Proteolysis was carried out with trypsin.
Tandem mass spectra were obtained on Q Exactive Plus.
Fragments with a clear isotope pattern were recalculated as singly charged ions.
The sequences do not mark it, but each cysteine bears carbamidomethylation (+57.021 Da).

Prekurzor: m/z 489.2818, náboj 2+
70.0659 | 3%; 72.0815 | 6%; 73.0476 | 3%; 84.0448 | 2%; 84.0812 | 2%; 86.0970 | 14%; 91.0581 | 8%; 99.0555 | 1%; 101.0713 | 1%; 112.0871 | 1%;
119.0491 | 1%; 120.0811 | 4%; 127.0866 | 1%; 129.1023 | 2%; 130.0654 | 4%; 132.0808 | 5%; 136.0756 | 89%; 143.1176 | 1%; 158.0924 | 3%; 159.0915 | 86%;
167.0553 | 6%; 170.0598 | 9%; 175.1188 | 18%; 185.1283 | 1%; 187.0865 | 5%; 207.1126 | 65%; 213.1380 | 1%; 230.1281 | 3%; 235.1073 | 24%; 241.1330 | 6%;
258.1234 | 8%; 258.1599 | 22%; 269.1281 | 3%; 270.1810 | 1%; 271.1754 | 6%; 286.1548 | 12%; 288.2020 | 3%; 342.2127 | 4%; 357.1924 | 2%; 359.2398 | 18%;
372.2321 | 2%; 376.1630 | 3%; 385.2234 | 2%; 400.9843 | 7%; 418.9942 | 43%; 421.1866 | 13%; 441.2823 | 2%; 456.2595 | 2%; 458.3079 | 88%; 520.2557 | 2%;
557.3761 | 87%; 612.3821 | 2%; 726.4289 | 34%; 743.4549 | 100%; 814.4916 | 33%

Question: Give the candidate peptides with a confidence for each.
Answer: YAWVVALR (0.99)

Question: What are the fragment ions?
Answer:
743.4549 y6
136.0756 Imm-Y
458.3079 y4
557.3761 y5
159.0915 Imm-W
207.1126 a2
726.4289 y6-NH3
814.4916 y7
235.1073 b2
258.1599 int(WV-CO)
359.2398 y3
175.1188 y1
86.0970 Imm-L/I
421.1866 b3
286.1548 int(WV)
258.1234 int(AW)
271.1754 y2-NH3
72.0815 Imm-V
342.2127 y3-NH3
288.2020 y2
230.1281 int(AW-CO)
158.0924 y1-NH3
441.2823 y4-NH3
520.2557 b4
372.2321 y6²⁺
357.1924 int(AWV)
385.2234 int(WVV)
456.2595 int(AWVV)
270.1810 int(VVA)
185.1283 int(AL)
112.0871 Imm-R-NH3

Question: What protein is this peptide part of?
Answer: GMP synthase [glutamine-hydrolyzing] (guaA, Q9HXM6), residues 466 to 473.

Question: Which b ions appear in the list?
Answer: b2, b3 and b4.

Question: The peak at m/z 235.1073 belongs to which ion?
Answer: m/z 235.1073, ion b2, the first 2 residues (YA), charge 1+.